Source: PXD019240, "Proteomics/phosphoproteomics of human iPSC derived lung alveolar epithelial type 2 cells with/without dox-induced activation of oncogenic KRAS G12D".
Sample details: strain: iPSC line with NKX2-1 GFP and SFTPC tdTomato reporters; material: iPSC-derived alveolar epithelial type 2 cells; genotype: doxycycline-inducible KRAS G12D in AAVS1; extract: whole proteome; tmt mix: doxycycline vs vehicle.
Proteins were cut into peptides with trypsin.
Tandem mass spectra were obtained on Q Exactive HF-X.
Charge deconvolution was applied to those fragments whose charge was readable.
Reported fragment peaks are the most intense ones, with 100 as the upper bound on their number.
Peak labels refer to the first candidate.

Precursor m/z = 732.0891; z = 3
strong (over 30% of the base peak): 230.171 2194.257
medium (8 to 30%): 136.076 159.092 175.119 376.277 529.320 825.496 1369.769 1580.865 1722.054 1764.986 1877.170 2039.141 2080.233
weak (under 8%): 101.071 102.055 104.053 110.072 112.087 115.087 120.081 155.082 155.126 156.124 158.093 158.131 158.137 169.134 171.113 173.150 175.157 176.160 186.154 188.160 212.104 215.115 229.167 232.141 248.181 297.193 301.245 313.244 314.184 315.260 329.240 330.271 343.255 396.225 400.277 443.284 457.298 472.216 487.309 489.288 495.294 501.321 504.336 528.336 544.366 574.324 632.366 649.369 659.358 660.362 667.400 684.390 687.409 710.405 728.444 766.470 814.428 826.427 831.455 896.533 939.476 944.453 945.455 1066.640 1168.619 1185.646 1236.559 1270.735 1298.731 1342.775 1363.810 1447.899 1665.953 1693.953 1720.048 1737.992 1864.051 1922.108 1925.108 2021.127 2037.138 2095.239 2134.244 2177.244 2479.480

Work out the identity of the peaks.
mz,ion
112.087,imm R-NH3
158.093,y1-NH3
175.119,y1
212.104,internal PGG
215.115,y2-NH3
230.171,tag ion
232.141,y2
314.184,y3-NH3
396.225,internal PGGLA
495.294,internal PGGLAV
501.321,y5
728.444,y8
814.428,b5-NH3
825.496,y9
831.455,b5
896.533,y10
1066.640,y12
1168.619,b9-NH3
1185.646,b9
1270.735,a10
1298.731,b10
1363.810,y15
1369.769,b11
1580.865,b14
1665.953,a15
1693.953,b15
1764.986,b16
1864.051,b17
1877.170,y17
2194.257,p

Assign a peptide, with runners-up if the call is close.
DSDK(+229.16)RPSLGLAPGGLAVVGR
Certainty: firm, 99%

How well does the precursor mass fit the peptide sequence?
+1.0 ppm, based on a calculated m/z of 732.0884.

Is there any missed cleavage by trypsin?
Total missed: 1 (after K4).

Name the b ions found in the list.
b5, b9, b10, b11, b14, b15, b16 and b17.

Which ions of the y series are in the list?
y1, y2, y5, y8, y9, y10, y12, y15 and y17.